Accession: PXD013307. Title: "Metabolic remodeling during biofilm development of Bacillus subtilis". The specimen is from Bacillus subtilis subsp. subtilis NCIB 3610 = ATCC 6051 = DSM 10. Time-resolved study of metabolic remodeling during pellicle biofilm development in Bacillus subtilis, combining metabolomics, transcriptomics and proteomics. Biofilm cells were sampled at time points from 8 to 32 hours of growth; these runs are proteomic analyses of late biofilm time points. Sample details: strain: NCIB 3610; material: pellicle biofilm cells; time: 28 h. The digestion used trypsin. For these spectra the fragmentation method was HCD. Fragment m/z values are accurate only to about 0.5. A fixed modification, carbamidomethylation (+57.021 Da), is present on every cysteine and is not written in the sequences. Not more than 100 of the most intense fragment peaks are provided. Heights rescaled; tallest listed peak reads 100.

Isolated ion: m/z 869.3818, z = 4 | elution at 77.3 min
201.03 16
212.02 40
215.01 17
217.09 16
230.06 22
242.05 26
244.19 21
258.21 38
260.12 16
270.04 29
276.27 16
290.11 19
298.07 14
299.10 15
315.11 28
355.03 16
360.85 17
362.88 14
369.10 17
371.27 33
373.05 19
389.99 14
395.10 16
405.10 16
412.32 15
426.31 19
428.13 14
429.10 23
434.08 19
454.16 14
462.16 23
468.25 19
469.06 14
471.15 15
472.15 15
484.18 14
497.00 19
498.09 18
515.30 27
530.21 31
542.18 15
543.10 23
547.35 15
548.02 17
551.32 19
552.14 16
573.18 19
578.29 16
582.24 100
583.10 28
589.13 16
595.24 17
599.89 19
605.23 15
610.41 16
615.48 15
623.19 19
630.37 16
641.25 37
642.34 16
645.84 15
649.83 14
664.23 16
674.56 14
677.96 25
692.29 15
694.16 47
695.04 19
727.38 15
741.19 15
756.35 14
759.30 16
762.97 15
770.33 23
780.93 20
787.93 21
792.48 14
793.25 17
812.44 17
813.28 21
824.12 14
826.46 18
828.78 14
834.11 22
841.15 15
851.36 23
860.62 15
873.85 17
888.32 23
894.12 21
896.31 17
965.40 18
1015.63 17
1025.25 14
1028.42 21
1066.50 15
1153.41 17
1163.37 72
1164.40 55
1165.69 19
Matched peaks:
ion	m/z
b3-H2O	212.02
b3	230.06
y2	276.27
y3	405.10
b5	471.15
b6	542.18
y10++	582.24
b7	641.25
b7 isotope	642.34
y5	694.16
y5 isotope	695.04
b8-H2O	770.33
y6	793.25
y7	894.12
y9	1066.50
y10	1163.37
y10 isotope	1164.40
Candidates:
- GTALQAVFQEMQAWADQFCEPGDTVCEEEK - 0.90
Modified residues: only the fixed ones
Precursor error: +3.8 ppm
Matched intensity: 26%
Bond coverage: 11 of 29
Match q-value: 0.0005
Protein match: HTH-type transcriptional regulator YodB (yodB, O34844)
Protein positions: 83-112